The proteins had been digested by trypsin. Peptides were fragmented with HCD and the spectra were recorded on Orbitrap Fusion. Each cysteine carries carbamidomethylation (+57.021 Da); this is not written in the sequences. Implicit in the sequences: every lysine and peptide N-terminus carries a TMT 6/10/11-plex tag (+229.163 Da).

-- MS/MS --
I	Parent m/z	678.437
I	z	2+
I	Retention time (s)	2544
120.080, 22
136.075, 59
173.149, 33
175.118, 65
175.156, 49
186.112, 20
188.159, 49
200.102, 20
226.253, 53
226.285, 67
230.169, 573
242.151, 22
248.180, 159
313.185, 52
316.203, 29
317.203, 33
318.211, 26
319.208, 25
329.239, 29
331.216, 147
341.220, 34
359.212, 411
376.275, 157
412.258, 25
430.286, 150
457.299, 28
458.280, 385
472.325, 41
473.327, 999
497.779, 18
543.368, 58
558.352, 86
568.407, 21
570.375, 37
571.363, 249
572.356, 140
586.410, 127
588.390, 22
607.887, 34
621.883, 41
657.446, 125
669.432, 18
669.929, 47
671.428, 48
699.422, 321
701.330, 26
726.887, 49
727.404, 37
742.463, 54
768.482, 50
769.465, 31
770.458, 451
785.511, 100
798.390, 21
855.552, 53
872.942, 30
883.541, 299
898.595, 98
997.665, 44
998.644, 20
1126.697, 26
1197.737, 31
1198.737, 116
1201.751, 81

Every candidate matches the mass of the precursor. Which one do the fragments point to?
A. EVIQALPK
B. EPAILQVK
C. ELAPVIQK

Answer A: EVIQALPK.

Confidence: high
Marked peaks: 200.102 = int. QA | 230.169 = tag ion | 242.151 = int. IQ | 313.185 = int. IQA | 331.216 = a1 | 341.220 = int. VIQ | 359.212 = b1 | 376.275 = y1 | 430.286 = a2 | 458.280 = b2 | 473.327 = y2 | 543.368 = a3 | 571.363 = b3 | 586.410 = y3 | 657.446 = y4 | 669.432 = parent-H2O²⁺ | 671.428 = a4 | 699.422 = b4 | 742.463 = a5 | 768.482 = y5-NH3 | 770.458 = b5 | 785.511 = y5 | 855.552 = a6 | 883.541 = b6 | 898.595 = y6 | 997.665 = y7